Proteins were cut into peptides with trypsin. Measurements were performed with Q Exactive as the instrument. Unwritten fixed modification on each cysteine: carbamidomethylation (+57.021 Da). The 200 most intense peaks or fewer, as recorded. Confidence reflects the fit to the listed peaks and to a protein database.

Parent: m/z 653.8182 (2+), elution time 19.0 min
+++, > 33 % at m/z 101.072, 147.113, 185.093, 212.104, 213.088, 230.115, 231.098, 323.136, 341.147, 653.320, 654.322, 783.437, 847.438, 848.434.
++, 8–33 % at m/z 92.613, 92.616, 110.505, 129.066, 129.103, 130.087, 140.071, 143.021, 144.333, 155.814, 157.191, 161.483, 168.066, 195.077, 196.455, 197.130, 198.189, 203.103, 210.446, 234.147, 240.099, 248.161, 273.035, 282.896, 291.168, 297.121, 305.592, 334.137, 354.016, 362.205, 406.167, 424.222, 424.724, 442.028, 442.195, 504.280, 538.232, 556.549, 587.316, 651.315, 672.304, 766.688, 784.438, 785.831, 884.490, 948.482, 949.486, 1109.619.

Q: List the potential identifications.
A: ETQTPVM(ox)TQQK
Assignment confidence: confident

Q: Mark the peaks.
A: 101.07: immonium Q, 129.10: y1-H2O, 130.09: y1-NH3, 147.11: y1, 203.10: a2, 213.09: b2-H2O, 231.10: b2, 341.15: b3-H2O, 424.22: y7^2+, 424.72: y7^2+ isotope, 442.20: b4-H2O, 504.28: y4, 587.32: y5-CH4SO, 651.32: y5, 783.44: y7-CH4SO, 784.44: y7-CH4SO isotope, 847.44: y7, 848.43: y7 isotope, 884.49: y8-CH4SO, 948.48: y8, 949.49: y8 isotope